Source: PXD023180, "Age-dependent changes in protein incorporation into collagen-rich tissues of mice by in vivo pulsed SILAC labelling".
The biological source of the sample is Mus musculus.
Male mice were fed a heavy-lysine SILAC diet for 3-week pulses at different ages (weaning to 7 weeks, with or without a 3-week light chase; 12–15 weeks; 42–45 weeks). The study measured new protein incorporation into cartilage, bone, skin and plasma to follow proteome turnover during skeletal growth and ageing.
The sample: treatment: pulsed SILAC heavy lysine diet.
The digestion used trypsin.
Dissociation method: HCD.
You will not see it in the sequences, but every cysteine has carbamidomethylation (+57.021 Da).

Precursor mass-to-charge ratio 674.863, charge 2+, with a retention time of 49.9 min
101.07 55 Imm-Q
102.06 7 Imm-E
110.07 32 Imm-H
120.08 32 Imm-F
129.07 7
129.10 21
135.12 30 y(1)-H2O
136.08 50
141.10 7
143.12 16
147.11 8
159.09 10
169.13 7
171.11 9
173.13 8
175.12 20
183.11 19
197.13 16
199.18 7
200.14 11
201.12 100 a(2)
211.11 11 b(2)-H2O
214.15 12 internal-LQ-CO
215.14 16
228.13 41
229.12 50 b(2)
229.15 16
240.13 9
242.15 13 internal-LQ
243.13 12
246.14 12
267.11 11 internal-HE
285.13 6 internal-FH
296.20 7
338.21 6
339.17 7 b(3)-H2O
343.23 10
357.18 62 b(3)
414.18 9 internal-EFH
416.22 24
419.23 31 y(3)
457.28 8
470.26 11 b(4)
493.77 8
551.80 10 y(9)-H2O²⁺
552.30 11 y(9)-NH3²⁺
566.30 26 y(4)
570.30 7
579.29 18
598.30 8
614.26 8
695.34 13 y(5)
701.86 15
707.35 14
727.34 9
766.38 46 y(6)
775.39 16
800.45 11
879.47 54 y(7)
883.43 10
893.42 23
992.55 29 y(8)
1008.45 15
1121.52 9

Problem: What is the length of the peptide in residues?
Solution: Residue count: 11.

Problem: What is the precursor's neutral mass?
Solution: Neutral mass = 2 × (m/z − 1.00728) = 1347.711 Da.

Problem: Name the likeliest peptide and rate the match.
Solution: DLQILAEFHEK[+6.0201] (prob. 99%)